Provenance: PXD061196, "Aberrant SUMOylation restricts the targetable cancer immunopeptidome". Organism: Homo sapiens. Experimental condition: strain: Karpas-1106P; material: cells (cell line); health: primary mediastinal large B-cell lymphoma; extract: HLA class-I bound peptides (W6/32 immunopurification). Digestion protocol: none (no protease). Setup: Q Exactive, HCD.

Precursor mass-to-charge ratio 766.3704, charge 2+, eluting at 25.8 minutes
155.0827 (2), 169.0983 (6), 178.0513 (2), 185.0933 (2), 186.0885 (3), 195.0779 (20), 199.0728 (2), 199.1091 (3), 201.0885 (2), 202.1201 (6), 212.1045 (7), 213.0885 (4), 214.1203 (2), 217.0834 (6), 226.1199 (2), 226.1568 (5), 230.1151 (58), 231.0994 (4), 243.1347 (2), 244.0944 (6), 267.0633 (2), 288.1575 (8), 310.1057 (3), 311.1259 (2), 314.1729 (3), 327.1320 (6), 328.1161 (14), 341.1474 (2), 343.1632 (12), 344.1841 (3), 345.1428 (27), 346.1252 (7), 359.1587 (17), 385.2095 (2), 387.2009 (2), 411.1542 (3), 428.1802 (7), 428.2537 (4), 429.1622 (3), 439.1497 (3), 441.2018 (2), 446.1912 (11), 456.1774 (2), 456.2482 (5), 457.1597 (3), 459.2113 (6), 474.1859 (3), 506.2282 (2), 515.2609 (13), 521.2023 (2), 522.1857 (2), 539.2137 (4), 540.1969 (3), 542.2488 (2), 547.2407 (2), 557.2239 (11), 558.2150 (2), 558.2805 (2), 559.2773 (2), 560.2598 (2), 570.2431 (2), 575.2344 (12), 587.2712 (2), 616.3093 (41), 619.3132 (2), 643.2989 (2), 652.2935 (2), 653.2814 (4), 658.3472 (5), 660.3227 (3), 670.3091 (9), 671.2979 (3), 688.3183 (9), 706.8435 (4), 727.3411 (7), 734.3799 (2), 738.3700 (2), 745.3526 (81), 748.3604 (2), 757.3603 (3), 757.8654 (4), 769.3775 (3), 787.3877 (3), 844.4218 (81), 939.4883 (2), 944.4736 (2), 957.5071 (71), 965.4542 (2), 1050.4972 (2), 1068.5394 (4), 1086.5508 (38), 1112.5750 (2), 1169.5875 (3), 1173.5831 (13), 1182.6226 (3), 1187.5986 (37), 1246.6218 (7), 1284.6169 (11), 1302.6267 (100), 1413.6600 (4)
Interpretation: TQDTELVETRPAGD, very strong, 99%
Calculated mass: 1530.7162 Da
Mass error: +6.6 ppm
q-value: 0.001
Order not fixed by the main ion series: T1-Q2, P11-D14
Interpreted peaks:
169.0983 int(PA)
199.0728 int(DT-H2O)
202.1201 a(2)
212.1045 b(2)-H2O
213.0885 b(2)-NH3
217.0834 int(DT)
226.1199 int(PAG)
230.1151 b(2)
231.0994 int(TE)
243.1347 int(EL)
244.0944 y(3)-H2O
327.1320 b(3)-H2O
328.1161 b(3)-NH3
341.1474 y(4)-H2O
344.1841 int(TEL)
345.1428 b(3)
346.1252 int(DTE)
359.1587 y(4)
387.2009 int(ETR)
428.1802 b(4)-H2O
429.1622 b(4)-NH3
446.1912 b(4)
459.2113 int(DTEL)
474.1859 int(QDTE)
515.2609 y(5)
547.2407 a(5)
557.2239 b(5)-H2O
575.2344 b(5)
616.3093 y(6)
643.2989 y(12)-NH3(2+)
660.3227 a(6)
670.3091 b(6)-H2O
671.2979 b(6)-NH3
688.3183 b(6)
706.8435 y(13)-H2O(2+)
727.3411 y(7)-H2O
745.3526 y(7)
757.3603 p-H2O(2+)
757.8654 p-H2O(2+) M+1
769.3775 b(7)-H2O
787.3877 b(7)
844.4218 y(8)
939.4883 y(9)-H2O
957.5071 y(9)
1068.5394 y(10)-H2O
1086.5508 y(10)
1169.5875 y(11)-H2O
1173.5831 b(10)
1187.5986 y(11)
1284.6169 y(12)-H2O
1302.6267 y(12)
1413.6600 y(13)-NH3